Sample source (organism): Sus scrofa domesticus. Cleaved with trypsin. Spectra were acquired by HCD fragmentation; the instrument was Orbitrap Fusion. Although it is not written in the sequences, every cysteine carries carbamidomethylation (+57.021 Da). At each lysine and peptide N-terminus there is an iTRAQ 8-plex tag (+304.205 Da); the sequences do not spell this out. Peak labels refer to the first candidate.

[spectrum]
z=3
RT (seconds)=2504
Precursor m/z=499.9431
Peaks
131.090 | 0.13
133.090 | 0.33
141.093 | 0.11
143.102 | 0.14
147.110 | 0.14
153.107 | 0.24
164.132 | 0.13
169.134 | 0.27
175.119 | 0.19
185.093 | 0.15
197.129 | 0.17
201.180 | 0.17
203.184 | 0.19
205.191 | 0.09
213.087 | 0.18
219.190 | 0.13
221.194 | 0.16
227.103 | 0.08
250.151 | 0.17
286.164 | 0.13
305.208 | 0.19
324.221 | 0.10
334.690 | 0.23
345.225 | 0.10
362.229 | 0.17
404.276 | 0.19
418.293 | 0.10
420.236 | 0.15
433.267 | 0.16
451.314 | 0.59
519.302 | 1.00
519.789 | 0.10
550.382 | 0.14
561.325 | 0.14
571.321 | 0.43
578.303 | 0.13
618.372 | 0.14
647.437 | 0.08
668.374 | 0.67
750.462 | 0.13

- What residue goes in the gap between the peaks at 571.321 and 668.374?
  Subtraction gives 97.053, which matches the residue mass of proline (P) (97.053).

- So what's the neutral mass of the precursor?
  1496.807 Da, from (m/z − 1.00728) × 3.

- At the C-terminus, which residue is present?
  Arginine [R].

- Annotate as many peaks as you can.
  * 175.119 = y1
* 286.164 = y5++
* 334.690 = y6++
* 345.225 = y3
* 571.321 = y5
* 618.372 = b3
* 668.374 = y6

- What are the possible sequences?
  VDVPDPPEAVR
Reliability: firm